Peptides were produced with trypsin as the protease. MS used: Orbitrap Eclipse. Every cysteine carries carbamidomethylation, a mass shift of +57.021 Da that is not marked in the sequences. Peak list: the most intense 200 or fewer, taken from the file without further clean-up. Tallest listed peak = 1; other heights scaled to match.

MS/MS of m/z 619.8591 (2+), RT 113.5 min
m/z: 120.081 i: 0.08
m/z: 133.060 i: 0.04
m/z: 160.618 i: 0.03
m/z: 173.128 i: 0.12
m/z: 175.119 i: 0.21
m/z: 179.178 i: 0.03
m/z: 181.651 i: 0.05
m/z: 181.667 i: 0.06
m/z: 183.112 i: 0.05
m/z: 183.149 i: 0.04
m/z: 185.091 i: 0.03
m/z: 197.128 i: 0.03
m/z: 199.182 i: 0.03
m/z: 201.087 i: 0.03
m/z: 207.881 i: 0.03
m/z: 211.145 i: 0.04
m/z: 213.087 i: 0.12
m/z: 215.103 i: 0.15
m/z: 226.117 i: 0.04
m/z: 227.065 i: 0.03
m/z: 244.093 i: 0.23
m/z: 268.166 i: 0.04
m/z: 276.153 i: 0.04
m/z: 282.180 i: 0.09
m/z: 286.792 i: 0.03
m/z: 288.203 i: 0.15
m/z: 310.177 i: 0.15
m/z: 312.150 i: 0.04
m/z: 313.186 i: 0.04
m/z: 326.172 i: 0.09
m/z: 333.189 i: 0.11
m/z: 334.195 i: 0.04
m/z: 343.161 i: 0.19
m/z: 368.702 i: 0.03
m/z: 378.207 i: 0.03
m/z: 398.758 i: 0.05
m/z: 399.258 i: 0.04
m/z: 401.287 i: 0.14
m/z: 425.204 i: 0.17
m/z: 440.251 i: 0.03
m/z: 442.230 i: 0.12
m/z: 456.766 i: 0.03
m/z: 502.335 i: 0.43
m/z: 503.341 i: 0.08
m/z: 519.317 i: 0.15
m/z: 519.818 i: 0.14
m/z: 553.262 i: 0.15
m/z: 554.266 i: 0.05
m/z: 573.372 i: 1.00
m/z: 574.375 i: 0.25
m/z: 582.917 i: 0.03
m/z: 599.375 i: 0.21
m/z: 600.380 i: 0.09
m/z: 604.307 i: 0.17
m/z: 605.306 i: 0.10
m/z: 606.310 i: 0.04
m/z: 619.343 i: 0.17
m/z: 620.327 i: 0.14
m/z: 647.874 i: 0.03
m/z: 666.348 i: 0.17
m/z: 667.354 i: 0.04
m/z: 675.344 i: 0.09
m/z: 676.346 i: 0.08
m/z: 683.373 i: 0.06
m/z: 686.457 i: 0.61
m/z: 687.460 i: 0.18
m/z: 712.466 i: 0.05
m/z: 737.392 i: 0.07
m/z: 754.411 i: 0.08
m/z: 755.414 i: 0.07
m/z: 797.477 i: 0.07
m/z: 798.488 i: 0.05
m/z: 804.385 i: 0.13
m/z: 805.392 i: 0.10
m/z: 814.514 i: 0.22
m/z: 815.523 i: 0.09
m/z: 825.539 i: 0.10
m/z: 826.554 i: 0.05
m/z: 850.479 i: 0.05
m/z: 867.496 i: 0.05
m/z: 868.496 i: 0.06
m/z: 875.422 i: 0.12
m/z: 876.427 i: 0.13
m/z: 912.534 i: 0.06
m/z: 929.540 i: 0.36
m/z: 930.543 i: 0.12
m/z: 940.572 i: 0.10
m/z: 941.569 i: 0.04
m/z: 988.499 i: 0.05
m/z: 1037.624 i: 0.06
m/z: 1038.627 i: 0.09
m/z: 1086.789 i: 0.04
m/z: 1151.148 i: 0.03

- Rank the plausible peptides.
  [-17.0265]-QVVDQLATLLR
Estimated confidence: 0.99

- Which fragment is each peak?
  {"175.119": "y1", "183.112": "a2", "215.103": "int VD", "244.093": "int DQ", "282.180": "a3", "288.203": "y2", "310.177": "b3", "343.161": "int VDQ", "398.758": "y7-H2O²⁺", "399.258": "int LATL", "401.287": "y3", "425.204": "b4", "442.230": "int VVDQ", "456.766": "y8-NH3²⁺", "502.335": "y4", "503.341": "y4 13C", "553.262": "b5", "554.266": "b5 13C", "573.372": "y5", "574.375": "y5 13C", "666.348": "b6", "667.354": "b6 13C", "686.457": "y6", "687.460": "y6 13C", "814.514": "y7", "815.523": "y7 13C", "929.540": "y8", "930.543": "y8 13C"}
Another precursor seems to contribute: QAIDLAAALLAEAGVDSAR/3 at m/z 619.00, with b3 313.186, y3 333.189, y6 604.307, y7 675.344, b7 683.373, b8 754.411, y8 804.385, b9 867.496, y9 875.422